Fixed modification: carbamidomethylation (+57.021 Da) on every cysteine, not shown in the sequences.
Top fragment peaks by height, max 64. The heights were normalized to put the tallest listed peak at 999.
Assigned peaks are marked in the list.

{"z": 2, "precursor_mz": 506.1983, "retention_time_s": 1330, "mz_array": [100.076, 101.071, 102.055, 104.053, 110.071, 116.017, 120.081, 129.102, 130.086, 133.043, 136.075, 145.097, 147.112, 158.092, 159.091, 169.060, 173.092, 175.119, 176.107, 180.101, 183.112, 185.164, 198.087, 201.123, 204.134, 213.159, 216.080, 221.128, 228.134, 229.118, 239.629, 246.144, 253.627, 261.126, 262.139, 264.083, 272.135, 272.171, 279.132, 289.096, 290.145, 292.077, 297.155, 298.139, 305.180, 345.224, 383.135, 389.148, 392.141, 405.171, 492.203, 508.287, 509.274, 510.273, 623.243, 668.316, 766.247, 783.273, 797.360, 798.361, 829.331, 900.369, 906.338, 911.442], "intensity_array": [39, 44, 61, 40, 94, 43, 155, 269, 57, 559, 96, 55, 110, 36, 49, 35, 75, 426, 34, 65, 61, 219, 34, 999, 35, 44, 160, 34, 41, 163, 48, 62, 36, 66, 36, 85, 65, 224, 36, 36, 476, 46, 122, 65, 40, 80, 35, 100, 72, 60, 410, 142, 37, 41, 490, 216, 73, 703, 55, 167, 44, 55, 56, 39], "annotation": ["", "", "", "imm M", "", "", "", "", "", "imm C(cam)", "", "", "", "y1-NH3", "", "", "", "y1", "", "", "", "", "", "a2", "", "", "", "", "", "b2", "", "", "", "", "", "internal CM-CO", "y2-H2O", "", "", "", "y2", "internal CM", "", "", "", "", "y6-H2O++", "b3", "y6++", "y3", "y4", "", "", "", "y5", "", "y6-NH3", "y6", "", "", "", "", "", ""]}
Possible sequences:
- DLCMSDDR | 99%
Calculated mass: 1010.3797 Da
Precursor error: +2.3 ppm
Bond coverage: 6 of 7
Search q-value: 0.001
Precursor neutral mass: 1010.382 Da

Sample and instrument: Species sampled: Actinia fragacea. The sample: material: nematocysts; extract: SDT buffer protein extract, trypsin digest. The peptides result from digestion with trypsin. MS instrument: Q Exactive HF.